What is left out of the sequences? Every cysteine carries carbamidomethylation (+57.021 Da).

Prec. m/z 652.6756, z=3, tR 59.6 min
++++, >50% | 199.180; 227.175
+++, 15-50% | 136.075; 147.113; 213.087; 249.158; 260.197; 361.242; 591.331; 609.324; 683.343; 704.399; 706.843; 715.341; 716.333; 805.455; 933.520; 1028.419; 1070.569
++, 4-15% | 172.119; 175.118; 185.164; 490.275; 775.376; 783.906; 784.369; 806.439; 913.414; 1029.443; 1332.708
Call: ILVSNPDM(+15.99)HQTLTETLK 99%
Mods: oxidation on M8; Molecular formula: C84H142N22O29S; Precursor mass error: +0.8 ppm; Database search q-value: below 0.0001; Protein match: DhaL domain-containing protein (SPD_0403, A0A0H2ZQS9); Order not shown by the fragments: V3-N5, P6-D7, T11-L12
Matched peaks: y1 at 147.11, y3-H2O++ at 172.12, a2 at 199.18, internal PD at 213.09, b2 at 227.18, y2 at 260.20, y3 at 361.24, y4 at 490.28, y5 at 591.33, y10++ at 609.32, b12++ at 683.34, y12-NH3++ at 706.84, y12++ at 715.34, y7 at 805.46, y8 at 933.52, y9 at 1070.57

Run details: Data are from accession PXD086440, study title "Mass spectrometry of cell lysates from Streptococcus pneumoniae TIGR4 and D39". Species listed for the study: Streptococcus pneumoniae TIGR4 and Streptococcus pneumoniae D39. Digestion was done with trypsin. Instrument: Q Exactive HF.